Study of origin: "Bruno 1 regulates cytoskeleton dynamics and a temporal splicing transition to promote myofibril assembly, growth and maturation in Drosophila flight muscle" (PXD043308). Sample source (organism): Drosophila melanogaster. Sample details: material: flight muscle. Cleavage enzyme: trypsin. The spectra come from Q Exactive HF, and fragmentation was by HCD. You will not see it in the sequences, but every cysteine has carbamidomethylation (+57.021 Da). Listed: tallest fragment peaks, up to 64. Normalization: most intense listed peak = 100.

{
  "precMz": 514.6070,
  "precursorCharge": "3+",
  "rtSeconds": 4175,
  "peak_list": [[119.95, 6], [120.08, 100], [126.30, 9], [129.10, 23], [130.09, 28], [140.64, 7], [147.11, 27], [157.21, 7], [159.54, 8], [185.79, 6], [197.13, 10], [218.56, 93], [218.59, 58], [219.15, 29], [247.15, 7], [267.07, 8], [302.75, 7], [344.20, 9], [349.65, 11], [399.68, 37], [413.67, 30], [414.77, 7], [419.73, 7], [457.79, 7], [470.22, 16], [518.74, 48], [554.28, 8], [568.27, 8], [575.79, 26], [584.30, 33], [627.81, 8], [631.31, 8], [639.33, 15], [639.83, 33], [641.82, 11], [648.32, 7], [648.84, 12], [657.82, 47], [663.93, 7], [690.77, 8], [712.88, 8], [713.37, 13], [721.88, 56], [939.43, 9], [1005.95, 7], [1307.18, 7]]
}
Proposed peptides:
1) VFQAVNELPVFLK with a calcium ion in place of two protons (+37.947 Da) (unlocalised) (possible)
Peak identities: 120.08: imm(F) | 129.10: y1-H2O | 130.09: y1-NH3 | 147.11: y1 | 219.15: a2 | 247.15: b2 | 639.33: y11-H2O²⁺ | 639.83: y11-NH3²⁺ | 712.88: y12-H2O²⁺ | 713.37: y12-NH3²⁺ | 721.88: y12²⁺ | 939.43: b8